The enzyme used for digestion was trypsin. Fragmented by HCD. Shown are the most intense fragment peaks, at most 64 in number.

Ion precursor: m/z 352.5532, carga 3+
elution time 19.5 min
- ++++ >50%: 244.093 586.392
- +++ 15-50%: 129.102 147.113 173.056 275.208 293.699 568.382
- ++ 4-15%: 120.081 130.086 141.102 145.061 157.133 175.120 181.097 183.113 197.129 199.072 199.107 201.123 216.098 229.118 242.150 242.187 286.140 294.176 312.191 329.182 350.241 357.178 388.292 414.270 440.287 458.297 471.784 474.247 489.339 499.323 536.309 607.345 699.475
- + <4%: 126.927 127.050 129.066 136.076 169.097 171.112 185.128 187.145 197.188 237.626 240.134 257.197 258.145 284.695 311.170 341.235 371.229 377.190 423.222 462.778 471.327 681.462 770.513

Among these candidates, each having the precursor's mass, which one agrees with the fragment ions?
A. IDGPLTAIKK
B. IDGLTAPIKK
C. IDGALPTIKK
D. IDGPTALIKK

IDGALPTIKK, listed as C. Per candidate, the matched b and y ions number 8 for A, 8 for B, 14 for C and 8 for D.

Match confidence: 99%
What each peak is:
* 147.11 = y1
* 275.21 = y2
* 388.29 = y3
* 489.34 = y4
* 586.39 = y5
* 293.70 = y5^2
* 699.48 = y6
* 350.24 = y6^2
* 770.51 = y7
* 414.27 = y8^2
* 471.78 = y9^2
* 229.12 = b2
* 286.14 = b3
* 357.18 = b4
* 129.10 = y1-H2O
* 130.09 = y1-NH3
* 257.20 = y2-H2O
* 471.33 = y4-H2O
* 568.38 = y5-H2O
* 284.70 = y5-H2O^2
* 681.46 = y6-H2O
* 341.24 = y6-H2O^2
* 462.78 = y9-H2O^2
* 201.12 = a2
* 258.15 = a3
* 329.18 = a4
* 129.07 = int. GA
* 145.06 = int. DG-CO
* 157.13 = int. AL-CO
* 171.11 = int. PT-CO
* 173.06 = int. DG
* 181.10 = int. PT-H2O
* 185.13 = int. AL
* 199.11 = int. PT
* 242.15 = int. GAL
* 242.19 = int. IK
* 244.09 = int. DGA
* 312.19 = int. LPT
* 440.29 = int. PTIK